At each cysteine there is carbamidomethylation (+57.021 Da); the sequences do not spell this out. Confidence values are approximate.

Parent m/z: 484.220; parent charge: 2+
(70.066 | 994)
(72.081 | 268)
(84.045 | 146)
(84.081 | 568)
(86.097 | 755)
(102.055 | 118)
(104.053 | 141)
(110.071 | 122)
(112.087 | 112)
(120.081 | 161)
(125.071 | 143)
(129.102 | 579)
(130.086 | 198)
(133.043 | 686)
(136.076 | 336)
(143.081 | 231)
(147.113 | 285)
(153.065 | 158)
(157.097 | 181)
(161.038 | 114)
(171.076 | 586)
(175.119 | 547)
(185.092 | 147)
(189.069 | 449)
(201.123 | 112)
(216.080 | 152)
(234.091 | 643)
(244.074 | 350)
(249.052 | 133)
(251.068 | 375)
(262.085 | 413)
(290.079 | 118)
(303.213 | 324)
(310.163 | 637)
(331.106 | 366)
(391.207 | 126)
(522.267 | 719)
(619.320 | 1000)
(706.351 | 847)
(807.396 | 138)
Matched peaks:
y1: 175.119
y4: 522.267
y5: 619.320
y5^2+: 310.163
y6: 706.351
y7: 807.396
b2: 262.085
b2-18: 244.074
b3-18: 331.106
a1: 133.043
a2: 234.091
internal SP-28: 157.097
internal SP: 185.092
imm P: 70.066
imm R-17: 112.087
imm Y: 136.076
Call: CTSPPYSR [very strong]
Matched intensity: 56% | Bond coverage: 5 of 7 | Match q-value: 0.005 | Order not shown by the fragments: P5-S7

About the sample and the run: Sample details: organism: Heteractis magnifica; material: tentacle tissue. Protease used: trypsin. Fragmentation: HCD; instrument: Q Exactive.